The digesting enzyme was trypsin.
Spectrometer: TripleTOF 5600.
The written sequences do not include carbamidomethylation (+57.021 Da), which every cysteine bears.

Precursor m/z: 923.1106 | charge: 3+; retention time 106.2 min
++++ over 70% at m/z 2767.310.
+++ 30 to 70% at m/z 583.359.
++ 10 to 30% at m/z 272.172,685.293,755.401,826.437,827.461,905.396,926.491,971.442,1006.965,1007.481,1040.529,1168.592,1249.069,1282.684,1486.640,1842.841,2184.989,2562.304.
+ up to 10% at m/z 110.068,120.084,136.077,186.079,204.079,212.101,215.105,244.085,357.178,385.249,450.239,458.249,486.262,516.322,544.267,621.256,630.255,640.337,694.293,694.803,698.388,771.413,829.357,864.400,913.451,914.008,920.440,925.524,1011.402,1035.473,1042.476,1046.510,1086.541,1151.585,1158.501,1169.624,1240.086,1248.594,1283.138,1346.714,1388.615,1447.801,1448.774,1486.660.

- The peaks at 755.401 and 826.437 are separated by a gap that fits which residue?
  A gap of 71.036 fits alanine (A), residue mass 71.037.

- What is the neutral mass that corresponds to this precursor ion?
  The value is 2766.310 Da, the product of (m/z − 1.00728) and 3.

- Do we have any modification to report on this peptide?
  Yes. Mods: phosphorylation on S6.

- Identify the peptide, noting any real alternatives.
  NVVHHS(ph)AGEFTQVLQDVAGDPTLPR [0.95]

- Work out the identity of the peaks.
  {"120.084": "Imm-F", "272.172": "y2", "357.178": "int LQD", "385.249": "y3", "450.239": "b4", "583.359": "y5", "621.256": "b11-H2O²⁺", "630.255": "b11²⁺", "685.293": "b12-H2O²⁺", "694.293": "b12²⁺", "698.388": "y6", "755.401": "y7", "826.437": "y8", "864.400": "b15²⁺", "925.524": "y9", "971.442": "b17²⁺", "1006.965": "b18²⁺", "1011.402": "b9", "1035.473": "b19²⁺", "1040.529": "y10", "1151.585": "y11-NH3", "1168.592": "y11", "1240.086": "b23-NH3²⁺", "1248.594": "b23²⁺", "1486.640": "b13", "1842.841": "b16", "2184.989": "b20", "2767.310": "parent"}